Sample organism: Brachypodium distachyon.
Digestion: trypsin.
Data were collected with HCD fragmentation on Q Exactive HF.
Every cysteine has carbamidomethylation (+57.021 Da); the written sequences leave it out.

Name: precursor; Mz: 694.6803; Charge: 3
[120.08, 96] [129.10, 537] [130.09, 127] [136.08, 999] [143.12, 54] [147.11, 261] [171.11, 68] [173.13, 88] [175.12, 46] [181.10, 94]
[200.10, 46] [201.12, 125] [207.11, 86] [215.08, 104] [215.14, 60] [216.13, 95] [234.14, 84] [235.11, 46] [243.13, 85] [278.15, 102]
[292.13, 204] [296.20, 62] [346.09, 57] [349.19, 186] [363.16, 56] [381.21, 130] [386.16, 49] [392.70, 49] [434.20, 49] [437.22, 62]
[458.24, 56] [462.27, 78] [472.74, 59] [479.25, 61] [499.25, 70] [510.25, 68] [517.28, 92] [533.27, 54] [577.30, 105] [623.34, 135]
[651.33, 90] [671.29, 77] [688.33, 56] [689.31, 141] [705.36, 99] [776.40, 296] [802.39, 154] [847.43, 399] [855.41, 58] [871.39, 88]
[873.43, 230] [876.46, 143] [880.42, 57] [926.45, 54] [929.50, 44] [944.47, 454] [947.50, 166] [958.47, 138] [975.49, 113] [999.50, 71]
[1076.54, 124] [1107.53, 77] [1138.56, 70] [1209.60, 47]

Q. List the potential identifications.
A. KDAADSTLAAYQAAQDIAMK
Estimated probability: 99%

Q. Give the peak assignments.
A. 147.11 is y1 | 278.15 is y2 | 349.19 is y3 | 462.27 is y4 | 577.30 is y5 | 705.36 is y6 | 776.40 is y7 | 847.43 is y8 | 975.49 is y9 | 1138.56 is y10 | 1209.60 is y11 | 689.31 is b7 | 802.39 is b8 | 873.43 is b9 | 437.22 is b9^2 | 944.47 is b10 | 472.74 is b10^2 | 1107.53 is b11 | 129.10 is y1-H2O | 130.09 is y1-NH3 | 688.33 is y6-NH3 | 958.47 is y9-NH3 | 479.25 is y9-H2O^2 | 671.29 is b7-H2O | 392.70 is b8-H2O^2 | 216.13 is a2 | 200.10 is QA internal | 207.11 is AY-CO internal | 215.14 is TL internal | 235.11 is AY internal | 292.13 is YQ internal | 363.16 is AYQ internal | 434.20 is AAYQ internal | 136.08 is Y immonium
Probable second peptide in the scan: ISIEAGSTLGWQK/2 at m/z 695.38, with 201.12 is b2 | 876.46 is y8 | 929.50 is b10 | 947.50 is y9 | 1076.54 is y10